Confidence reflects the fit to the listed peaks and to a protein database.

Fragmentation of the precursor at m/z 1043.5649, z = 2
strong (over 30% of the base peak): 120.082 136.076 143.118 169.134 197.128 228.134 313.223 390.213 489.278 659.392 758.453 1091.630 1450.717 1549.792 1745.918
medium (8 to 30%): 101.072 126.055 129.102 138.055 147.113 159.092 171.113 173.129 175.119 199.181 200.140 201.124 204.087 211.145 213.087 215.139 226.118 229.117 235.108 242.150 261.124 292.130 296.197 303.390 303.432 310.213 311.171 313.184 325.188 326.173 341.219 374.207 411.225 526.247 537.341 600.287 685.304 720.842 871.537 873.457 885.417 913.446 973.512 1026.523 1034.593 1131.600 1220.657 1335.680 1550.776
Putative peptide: IGGIPVVDDEGYLVGIVTNR - secure
Modified residues: none | Formula: C93H152N24O30 | Calculated monoisotopic mass: 2085.1106 Da | Share of listed intensity explained: 72% | Measured neutral mass: 2085.115 Da
Peaks accounted for:
  136.076 Imm-Y
  143.118 a2
  169.134 int(PV-CO)
  171.113 b2
  173.129 int(VT-CO)
  175.119 y1
  197.128 int(PV)
  200.140 a3
  201.124 int(VT)
  211.145 int(IP)
  228.134 b3
  296.197 int(PVV)
  310.213 int(IPV)
  313.223 a4
  325.188 int(GGIP)
  341.219 b4
  390.213 y3
  411.225 int(PVVD)
  489.278 y4
  537.341 b6
  659.392 y6
  758.453 y7
  871.537 y8
  873.457 y16²⁺
  1034.593 y9
  1091.630 y10
  1220.657 y11
  1335.680 y12
  1450.717 y13
  1549.792 y14
  1745.918 y16

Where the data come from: Peptides were produced with trypsin as the protease. The experiment used HCD for fragmentation.